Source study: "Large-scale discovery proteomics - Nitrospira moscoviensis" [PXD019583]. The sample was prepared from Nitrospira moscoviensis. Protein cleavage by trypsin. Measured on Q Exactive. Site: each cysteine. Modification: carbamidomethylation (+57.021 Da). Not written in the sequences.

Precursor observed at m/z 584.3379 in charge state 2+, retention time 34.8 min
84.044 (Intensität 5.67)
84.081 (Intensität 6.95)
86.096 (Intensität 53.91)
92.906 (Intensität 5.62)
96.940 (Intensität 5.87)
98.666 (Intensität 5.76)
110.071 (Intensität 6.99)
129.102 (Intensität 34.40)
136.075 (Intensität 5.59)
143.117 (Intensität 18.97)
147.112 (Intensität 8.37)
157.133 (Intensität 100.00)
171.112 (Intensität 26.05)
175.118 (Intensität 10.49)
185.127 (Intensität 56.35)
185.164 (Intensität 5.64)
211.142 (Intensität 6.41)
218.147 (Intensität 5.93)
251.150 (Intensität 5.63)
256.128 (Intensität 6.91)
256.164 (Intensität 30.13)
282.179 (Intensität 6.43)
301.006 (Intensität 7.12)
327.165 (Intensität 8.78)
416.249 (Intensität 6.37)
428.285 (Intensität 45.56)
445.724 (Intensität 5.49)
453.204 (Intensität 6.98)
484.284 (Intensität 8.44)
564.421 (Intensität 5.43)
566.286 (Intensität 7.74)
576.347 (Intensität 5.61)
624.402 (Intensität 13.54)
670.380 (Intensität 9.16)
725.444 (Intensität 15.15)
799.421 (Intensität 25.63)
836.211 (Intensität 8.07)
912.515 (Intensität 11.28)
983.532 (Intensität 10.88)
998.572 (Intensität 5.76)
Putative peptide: AIAIEVSHLSK, 0.99
Calculated monoisotopic mass: 1166.6659 Da | Precursor mass error: -4.0 ppm | Protein: Daunorubicin/doxorubicin resistance ATP-binding protein DrrA (drrA, A0A0K2G7I3) | Position in protein: 4-14 | Protein's organism: Nitrospira moscoviensis | Measured neutral mass: 1166.661 Da | Order not fixed by the main ion series: A1-I2, V6-S7, H8-S10
Fragment ions:
84.044,immonium E-H2O
84.081,immonium K-NH3
86.096,immonium L/I
110.071,immonium H
129.102,y1-H2O+
147.112,y1+
157.133,a2+
185.127,b2+
251.150,int HL
256.164,b3+
453.204,int EVSH
484.284,y4+
670.380,y6+
799.421,y7+
912.515,y8+
983.532,y9+